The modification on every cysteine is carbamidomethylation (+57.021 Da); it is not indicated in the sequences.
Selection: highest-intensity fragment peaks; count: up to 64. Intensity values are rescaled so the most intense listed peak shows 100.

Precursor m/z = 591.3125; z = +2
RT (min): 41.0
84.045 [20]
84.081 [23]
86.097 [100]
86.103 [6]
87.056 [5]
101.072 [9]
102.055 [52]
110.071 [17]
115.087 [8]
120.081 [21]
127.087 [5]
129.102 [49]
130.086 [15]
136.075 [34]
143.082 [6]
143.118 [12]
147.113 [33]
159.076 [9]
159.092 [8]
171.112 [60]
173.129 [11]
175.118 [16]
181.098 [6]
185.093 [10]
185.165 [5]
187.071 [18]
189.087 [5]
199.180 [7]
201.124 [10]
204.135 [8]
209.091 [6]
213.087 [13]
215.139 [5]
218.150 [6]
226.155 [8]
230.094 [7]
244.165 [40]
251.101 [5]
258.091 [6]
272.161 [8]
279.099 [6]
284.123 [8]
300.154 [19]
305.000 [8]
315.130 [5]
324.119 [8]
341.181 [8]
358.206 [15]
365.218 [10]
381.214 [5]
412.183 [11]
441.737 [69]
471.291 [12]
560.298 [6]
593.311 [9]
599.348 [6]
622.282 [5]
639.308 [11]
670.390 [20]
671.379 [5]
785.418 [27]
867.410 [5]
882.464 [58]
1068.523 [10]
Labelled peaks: 147.113 (y1); 244.165 (y2); 358.206 (y3); 471.291 (y4); 599.348 (y5); 670.390 (y6); 785.418 (y7); 882.464 (y8); 441.737 (y8^2); 1068.523 (y10); 171.112 (b2); 300.154 (b3); 129.102 (y1-H2O); 130.086 (y1-NH3); 226.155 (y2-H2O); 341.181 (y3-NH3); 143.118 (a2); 272.161 (a3); 159.076 (internal GE-CO); 185.093 (internal PD-CO); 187.071 (internal GE); 213.087 (internal PD); 284.123 (internal GEP); 315.130 (internal DAQ); 412.183 (internal PDAQ); 639.308 (internal PDAQLN); 84.045 (Imm-E-H2O); 84.081 (Imm-K-NH3); 86.097 (Imm-L/I); 87.056 (Imm-N); 101.072 (Imm-Q); 102.055 (Imm-E)
Proposed peptide: LGEPDAQLNPK
Match confidence: high, 99%
Not ruled out: n/a
Modified residues: none; Precursor mass error: +1.4 ppm; Share of listed intensity explained: 74%; Bond coverage: 10 of 10

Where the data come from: Cleaved with trypsin. Instrument and fragmentation method: Q Exactive HF-X, HCD.